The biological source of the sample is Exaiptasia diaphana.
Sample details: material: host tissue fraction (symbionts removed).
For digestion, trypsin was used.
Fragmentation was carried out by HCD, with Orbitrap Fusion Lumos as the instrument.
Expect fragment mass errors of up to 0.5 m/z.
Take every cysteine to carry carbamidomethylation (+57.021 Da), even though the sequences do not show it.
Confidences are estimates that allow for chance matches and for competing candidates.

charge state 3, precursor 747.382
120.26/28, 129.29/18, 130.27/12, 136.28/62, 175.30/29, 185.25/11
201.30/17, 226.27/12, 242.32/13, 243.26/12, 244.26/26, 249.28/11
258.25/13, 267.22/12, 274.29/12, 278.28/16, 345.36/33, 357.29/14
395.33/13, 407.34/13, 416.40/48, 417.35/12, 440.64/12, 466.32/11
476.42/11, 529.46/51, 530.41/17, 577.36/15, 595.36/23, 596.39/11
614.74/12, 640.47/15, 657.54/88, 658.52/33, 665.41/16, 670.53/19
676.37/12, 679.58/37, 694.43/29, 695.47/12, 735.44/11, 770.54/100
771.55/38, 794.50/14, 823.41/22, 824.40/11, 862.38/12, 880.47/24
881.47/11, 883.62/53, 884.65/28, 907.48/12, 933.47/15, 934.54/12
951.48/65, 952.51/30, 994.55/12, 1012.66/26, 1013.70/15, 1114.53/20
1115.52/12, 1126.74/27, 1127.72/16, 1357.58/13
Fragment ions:
y7: 770.54
y6: 657.54
b9: 951.48
imm(Y): 136.28
y8: 883.62
y5: 529.46
y4: 416.40
y7 iso1: 771.55
b12^2: 679.58
y3: 345.36
y6 iso1: 658.52
b9 iso1: 952.51
y1: 175.30
b6: 694.43
y8 iso1: 884.65
y10: 1126.74
y9: 1012.66
b8: 880.47
b5: 595.36
b7: 823.41
b10: 1114.53
b12-H2O^2: 670.53
y5 iso1: 530.41
y10 iso1: 1127.72
b9-H2O: 933.47
y6-NH3: 640.47
y9 iso1: 1013.70
b5-H2O: 577.36
b12: 1357.58
b3: 395.33
b8-H2O: 862.38
y2: 274.29
b6 iso1: 695.47
b11^2: 614.74
b10 iso1: 1115.52
b6-H2O: 676.37
b2: 267.22
y4 iso1: 417.35
b4: 466.32
b9^2: 476.42
b7 iso1: 824.40
b8 iso1: 881.47
b5 iso1: 596.39
First choice: EHQAEVEGAYNELLQLAAVR
Probability: 99%
Competing matches: none
Modified residues: none; Formula: C97H154N28O33; Calculated monoisotopic mass: 2239.1233 Da; Bonds covered: 18 of 19; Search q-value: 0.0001; Precursor neutral mass: 2239.124 Da; Residues whose order the peaks leave open: E1-H2